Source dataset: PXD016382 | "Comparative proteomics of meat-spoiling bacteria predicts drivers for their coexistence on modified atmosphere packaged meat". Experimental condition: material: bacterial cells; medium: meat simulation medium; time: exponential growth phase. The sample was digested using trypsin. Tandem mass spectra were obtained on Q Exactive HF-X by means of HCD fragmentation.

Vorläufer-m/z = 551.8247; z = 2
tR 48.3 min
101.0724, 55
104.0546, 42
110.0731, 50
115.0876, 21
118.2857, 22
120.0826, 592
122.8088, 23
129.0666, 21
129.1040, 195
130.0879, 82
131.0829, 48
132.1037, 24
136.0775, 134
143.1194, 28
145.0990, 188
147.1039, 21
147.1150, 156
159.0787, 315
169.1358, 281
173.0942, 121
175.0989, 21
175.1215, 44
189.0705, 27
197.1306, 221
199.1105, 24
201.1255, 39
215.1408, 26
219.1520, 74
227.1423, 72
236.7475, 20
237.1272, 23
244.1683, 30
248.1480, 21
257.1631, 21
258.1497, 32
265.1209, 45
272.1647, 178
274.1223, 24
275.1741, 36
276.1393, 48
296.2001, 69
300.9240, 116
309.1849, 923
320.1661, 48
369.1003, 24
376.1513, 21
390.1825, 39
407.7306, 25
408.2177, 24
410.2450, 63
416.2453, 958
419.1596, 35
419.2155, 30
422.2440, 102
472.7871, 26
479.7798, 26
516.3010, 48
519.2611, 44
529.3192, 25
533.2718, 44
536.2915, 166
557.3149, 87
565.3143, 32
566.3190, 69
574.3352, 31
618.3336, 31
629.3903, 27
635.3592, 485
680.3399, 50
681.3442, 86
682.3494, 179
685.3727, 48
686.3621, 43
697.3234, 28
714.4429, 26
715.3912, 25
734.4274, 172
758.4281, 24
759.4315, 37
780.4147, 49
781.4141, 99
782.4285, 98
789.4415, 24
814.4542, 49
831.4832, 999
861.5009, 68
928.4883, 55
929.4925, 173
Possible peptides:
1. TGLPVVNFQK (prob. 0.99)
Elemental formula: C51H83N13O14
Theoretical neutral mass: 1101.6182 Da
Bonds covered: 8 of 9
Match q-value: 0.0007
Protein match: RNA polymerase factor sigma-54 (rpoN, A0AAW9K617)
Residues: 261-270
Stretches of unproven order: T1-G2
Peaks accounted for: 101.0724 [immonium Q], 120.0826 [immonium F], 129.1040 [y1-H2O], 130.0879 [y1-NH3], 131.0829 [a2], 147.1150 [y1], 159.0787 [b2], 169.1358 [internal PV-CO], 197.1306 [internal PV], 244.1683 [a3], 257.1631 [y2-H2O], 258.1497 [y2-NH3], 272.1647 [b3], 275.1741 [y2], 276.1393 [internal FQ], 296.2001 [internal PVV], 390.1825 [internal NFQ], 407.7306 [y7-NH3++], 410.2450 [internal PVVN], 416.2453 [y7++], 422.2440 [y3], 472.7871 [y8++], 519.2611 [y4-NH3], 536.2915 [y4], 557.3149 [internal PVVNF], 618.3336 [y5-NH3], 635.3592 [y5], 685.3727 [internal PVVNFQ], 734.4274 [y6], 814.4542 [y7-NH3], 831.4832 [y7]